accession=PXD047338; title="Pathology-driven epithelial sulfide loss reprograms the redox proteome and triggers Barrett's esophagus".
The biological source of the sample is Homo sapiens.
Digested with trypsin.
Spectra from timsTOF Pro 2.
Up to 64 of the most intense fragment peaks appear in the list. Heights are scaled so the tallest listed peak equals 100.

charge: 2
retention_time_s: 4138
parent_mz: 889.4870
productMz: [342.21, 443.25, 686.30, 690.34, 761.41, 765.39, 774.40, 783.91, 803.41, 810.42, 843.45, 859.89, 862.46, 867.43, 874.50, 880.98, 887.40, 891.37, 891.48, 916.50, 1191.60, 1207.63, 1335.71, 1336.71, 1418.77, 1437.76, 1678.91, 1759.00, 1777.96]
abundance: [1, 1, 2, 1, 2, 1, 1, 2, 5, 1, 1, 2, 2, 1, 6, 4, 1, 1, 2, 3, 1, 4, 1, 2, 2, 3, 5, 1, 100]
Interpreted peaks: [(1777.96, "prec"), (803.41, "y7"), (1678.91, "y14"), (1207.63, "y10"), (880.98, "prec-17^2"), (916.50, "y8"), (862.46, "b7"), (1336.71, "y11 isotope"), (1418.77, "y12-18"), (761.41, "b6"), (443.25, "b4"), (774.40, "y13-18^2"), (690.34, "y6"), (1335.71, "y11")]
Top hit: VLETKW[+3.9949]TLLQEQGTK [highly likely, 90%]
Modifications: oxidation to kynurenine on W6
Molecular formula: C79H132N20O26
Precursor mass error: -1.5 ppm
Bonds covered: 7 of 14
From protein: Keratin, type II cytoskeletal 6A (KRT6A, P02538)
Residues: 190-204
Protein's organism: Homo sapiens